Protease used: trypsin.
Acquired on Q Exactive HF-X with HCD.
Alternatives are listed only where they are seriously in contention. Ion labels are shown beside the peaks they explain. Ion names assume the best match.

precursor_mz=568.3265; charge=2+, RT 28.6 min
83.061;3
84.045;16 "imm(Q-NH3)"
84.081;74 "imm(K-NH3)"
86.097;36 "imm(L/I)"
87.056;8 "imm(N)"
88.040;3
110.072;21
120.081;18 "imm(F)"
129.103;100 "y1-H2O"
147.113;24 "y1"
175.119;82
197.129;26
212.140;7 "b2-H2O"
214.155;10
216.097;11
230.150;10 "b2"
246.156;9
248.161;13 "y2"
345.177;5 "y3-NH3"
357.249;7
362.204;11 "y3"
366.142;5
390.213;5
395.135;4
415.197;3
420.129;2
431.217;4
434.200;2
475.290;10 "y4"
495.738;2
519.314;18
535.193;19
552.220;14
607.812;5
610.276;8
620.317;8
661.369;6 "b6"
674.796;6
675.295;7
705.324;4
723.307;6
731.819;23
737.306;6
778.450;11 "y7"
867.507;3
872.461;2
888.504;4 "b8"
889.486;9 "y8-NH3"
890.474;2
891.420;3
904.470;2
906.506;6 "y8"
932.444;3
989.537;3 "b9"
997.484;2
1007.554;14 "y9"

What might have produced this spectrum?
#1 KTQGFVLNTK - secure

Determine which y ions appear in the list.
y1, y2, y3, y4, y7, y8 and y9.

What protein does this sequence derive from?
WD repeat-containing protein 75 (Wdr75, Q3U821), residues 426 to 435.

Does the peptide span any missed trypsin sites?
Count: 1. Location: after K1.

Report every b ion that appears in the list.
b2, b6, b8 and b9.